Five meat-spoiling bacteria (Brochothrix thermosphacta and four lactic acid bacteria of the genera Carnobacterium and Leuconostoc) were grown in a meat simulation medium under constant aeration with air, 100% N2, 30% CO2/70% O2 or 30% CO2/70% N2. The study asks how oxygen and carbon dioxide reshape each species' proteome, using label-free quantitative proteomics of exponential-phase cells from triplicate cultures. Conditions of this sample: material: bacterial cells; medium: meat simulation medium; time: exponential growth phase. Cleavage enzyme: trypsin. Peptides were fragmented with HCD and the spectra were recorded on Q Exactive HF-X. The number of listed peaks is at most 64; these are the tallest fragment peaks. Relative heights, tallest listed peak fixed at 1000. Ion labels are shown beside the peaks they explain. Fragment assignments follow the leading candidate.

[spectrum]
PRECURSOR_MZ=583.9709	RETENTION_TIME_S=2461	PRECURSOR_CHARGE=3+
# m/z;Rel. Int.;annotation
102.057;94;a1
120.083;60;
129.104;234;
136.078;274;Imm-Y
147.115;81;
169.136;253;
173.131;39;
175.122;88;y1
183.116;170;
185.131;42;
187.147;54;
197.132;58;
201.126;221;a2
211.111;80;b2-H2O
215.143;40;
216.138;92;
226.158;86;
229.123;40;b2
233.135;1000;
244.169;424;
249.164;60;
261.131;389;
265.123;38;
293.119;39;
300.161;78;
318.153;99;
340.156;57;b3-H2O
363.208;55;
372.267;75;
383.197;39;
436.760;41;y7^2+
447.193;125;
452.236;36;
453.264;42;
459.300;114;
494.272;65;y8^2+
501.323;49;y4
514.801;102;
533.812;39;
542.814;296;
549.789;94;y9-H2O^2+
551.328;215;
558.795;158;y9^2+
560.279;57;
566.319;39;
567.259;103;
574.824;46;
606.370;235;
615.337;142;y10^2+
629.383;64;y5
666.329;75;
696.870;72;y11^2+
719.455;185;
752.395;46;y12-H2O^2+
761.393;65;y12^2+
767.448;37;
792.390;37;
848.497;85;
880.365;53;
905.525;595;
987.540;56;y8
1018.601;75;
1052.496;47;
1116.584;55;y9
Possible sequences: {"EVEYIEDDKQNVIR": 0.99}
Modifications: none
Elemental formula: C75H120N20O28
Calculated mass: 1748.8581 Da
Mass error: +18.7 ppm
Bond coverage: 9 of 13
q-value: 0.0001
Taxon: Brochothrix thermosphacta
Observed mass: 1748.891 Da
Residues whose order the peaks leave open: E1-V2, D8-K9, N11-I13
Probably co-isolated: M(ox)LGELFSKPK (2+), giving 147.12 -> y1 | 244.17 -> y2 | 261.13 -> b2 | 318.15 -> b3 | 372.27 -> y3 | 459.30 -> y4 | 606.37 -> y5 | 719.46 -> y6 | 848.50 -> y7 | 905.53 -> y8